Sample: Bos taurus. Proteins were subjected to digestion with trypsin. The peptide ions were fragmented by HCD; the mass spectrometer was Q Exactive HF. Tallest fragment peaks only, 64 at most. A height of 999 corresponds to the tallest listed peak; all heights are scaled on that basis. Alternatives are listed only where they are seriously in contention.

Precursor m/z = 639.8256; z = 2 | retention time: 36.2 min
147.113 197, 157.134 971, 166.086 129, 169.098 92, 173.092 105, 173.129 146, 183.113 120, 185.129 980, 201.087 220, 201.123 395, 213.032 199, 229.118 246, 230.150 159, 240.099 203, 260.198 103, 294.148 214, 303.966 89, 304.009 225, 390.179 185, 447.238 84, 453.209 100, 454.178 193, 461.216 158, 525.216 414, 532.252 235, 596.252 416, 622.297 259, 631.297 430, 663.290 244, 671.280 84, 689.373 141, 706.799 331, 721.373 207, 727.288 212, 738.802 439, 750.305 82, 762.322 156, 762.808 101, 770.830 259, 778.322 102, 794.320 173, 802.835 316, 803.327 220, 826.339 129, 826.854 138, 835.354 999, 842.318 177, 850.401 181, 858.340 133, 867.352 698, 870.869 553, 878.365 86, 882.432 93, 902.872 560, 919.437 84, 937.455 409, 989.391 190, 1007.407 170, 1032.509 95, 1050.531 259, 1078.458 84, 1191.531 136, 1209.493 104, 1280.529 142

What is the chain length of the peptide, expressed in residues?
The peptide has 12 residues.

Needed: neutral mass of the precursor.
1277.637 Da, the result of (m/z minus 1.00728) times 2.

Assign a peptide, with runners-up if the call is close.
EVLSEVSEGTTK - 0.98

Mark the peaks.
y1: 147.113
a2: 201.123
b2: 229.118
y2-H2O: 230.150
y7: 721.373
y9-H2O: 919.437
y9: 937.455
y10: 1050.531